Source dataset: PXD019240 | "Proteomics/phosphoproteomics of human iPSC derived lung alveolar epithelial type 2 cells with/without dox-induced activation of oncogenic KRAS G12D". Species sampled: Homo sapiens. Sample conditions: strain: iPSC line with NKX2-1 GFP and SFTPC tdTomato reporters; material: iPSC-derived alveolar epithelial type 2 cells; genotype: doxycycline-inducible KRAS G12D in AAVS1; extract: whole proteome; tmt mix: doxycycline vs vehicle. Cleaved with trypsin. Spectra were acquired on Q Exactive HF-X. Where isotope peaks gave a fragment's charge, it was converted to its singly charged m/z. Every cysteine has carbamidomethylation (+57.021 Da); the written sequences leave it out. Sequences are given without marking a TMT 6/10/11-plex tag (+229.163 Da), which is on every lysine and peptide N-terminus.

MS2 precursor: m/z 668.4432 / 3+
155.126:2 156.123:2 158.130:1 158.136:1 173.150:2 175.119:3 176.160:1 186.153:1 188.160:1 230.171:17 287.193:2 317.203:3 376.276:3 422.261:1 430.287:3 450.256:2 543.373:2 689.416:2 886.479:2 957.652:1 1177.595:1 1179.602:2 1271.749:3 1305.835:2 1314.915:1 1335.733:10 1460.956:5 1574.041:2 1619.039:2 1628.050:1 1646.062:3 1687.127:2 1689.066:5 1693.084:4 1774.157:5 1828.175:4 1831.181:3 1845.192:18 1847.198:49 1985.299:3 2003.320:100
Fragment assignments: y_1 at 376.28, y_4 at 689.42, y_7 at 1460.96, y_8 at 1574.04, y_9 at 1687.13, b_1 at 317.20, b_2 at 430.29, b_3 at 543.37, b_5 at 957.65, b_6 at 1314.92, b_9 at 1628.05, precursor at 2003.32, intact tag at 230.17
Candidate: SLIGKKGQQK (confidence 90%)
Mods: only the fixed ones
Precursor mass error: +0.2 ppm
Intensity explained: 52%
Observed mass: 2002.308 Da